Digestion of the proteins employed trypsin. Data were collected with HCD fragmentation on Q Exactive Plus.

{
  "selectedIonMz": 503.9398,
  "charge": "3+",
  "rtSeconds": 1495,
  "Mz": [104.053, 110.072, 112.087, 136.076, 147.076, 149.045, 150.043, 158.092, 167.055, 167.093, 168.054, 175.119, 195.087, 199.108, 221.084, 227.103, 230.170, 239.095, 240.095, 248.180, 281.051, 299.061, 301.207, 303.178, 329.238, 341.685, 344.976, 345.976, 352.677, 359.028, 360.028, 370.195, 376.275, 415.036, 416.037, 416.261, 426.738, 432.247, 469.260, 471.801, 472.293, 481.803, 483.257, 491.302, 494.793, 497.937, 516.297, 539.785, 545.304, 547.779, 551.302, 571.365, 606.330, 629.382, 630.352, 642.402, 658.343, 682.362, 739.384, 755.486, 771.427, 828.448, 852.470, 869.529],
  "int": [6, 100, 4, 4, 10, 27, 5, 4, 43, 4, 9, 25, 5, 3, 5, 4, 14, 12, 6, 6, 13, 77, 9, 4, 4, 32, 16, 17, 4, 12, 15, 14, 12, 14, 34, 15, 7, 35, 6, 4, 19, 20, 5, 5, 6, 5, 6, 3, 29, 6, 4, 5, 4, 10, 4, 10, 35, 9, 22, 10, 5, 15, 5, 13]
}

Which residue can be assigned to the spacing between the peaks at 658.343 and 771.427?
The difference is 113.084, which corresponds to leucine or isoleucine (L/I), residue mass 113.084.

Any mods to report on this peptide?
Yes. Present: a TMT 6/10/11-plex tag on the N-terminus.

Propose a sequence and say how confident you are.
1) (tmt)-AMPELGHEIQR	99%

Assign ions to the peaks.
y1 = 175.119; y2 = 303.178; y3 = 416.261; y4 = 545.304; y5 = 682.362; y5²⁺ = 341.685; y6 = 739.384; y6²⁺ = 370.195; y7 = 852.470; y7²⁺ = 426.738; y9²⁺ = 539.785; b1 = 301.207; b2 = 432.247; b4 = 658.343; b5 = 771.427; b6 = 828.448; b7²⁺ = 483.257; b8²⁺ = 547.779; y1-NH3 = 158.092; a4 = 630.352; prec-H2O³⁺ = 497.937; internal GH-CO = 167.093; internal GH = 195.087; internal PE-CO = 199.108; internal PE = 227.103; imm(M) = 104.053; imm(H) = 110.072; imm(R-NH3) = 112.087; tag ion = 230.170

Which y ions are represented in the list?
y1, y2, y3, y4, y5, y6, y7 and y9.

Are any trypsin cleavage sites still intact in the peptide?
Missed sites: 0.

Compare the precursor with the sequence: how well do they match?
Expected m/z 503.9397; deviation +0.2 ppm.

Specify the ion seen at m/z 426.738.
The ion y7²⁺ accounts for m/z 426.738: the last 7 residues (LGHEIQR), charge 2+.